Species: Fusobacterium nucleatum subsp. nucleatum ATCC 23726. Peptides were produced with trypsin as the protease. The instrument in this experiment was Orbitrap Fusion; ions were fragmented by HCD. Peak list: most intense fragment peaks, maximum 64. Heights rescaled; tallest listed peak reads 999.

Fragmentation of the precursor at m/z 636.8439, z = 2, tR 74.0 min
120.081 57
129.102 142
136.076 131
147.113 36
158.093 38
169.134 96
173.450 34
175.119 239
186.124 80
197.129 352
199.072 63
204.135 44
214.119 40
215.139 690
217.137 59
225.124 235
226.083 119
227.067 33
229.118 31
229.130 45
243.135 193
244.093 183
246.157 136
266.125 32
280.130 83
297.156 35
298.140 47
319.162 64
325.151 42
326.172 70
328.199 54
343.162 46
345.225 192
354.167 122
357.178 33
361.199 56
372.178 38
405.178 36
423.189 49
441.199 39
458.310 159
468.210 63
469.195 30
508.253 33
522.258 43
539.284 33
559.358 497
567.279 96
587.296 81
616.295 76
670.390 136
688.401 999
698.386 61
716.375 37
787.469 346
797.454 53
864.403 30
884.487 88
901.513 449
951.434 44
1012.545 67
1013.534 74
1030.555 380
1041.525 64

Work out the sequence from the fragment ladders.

The precursor is at m/z 636.8439, its charge is 2+, and its neutral mass is 1271.673 Da.

y ions in order from the C-terminus, measured from water plus a proton (19.018):
y1 175.119: +156.101 = R
y2 246.157: +71.038 = A
y3 345.225: +99.068 = V
y4 458.310: +113.085 = L/I
y5 559.358: +101.048 = T
y6 688.401: +129.043 = E
y7 787.469: +99.068 = V
y8 901.513: +114.044 = N
y9 1030.555: +129.042 = E
MH+ - last y ion: 242.13 = a gap (could be E + L/I, or K + N, in either order)

Here is the b series, read from the N-terminus and starting from a proton (1.007):
b2 243.135: +242.128 = a gap (could be E + L/I, or K + N, in either order)
b3 372.178: +129.043 = E

The steps fix {242.128}ENVETLVAR, where a mass stands for residues that they leave open. Leu and Ile weigh the same, so both are written L.

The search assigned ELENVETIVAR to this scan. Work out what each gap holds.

242.128 = EL (calculated 242.127)
Total: 1271.672 Da calculated, 1271.673 Da from the precursor.

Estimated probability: 99%
Peak identities:
| m/z | ion |
|---|---|
| 175.12 | y1 |
| 246.16 | y2 |
| 345.23 | y3 |
| 458.31 | y4 |
| 559.36 | y5 |
| 688.40 | y6 |
| 787.47 | y7 |
| 901.51 | y8 |
| 1030.56 | y9 |
| 243.14 | b2 |
| 372.18 | b3 |
| 158.09 | y1-NH3 |
| 229.13 | y2-NH3 |
| 328.20 | y3-NH3 |
| 670.39 | y6-H2O |
| 884.49 | y8-NH3 |
| 1012.55 | y9-H2O |
| 1013.53 | y9-NH3 |
| 225.12 | b2-H2O |
| 354.17 | b3-H2O |
| 468.21 | b4-H2O |
| 469.20 | b4-NH3 |
| 567.28 | b5-H2O |
| 215.14 | a2 |
| 186.12 | internal-NV-CO |
| 214.12 | internal-NV |
| 226.08 | internal-EN-H2O |
| 229.12 | internal-VE |
| 244.09 | internal-EN |
| 325.15 | internal-ENV-H2O |
| 343.16 | internal-ENV |
| 357.18 | internal-LEN |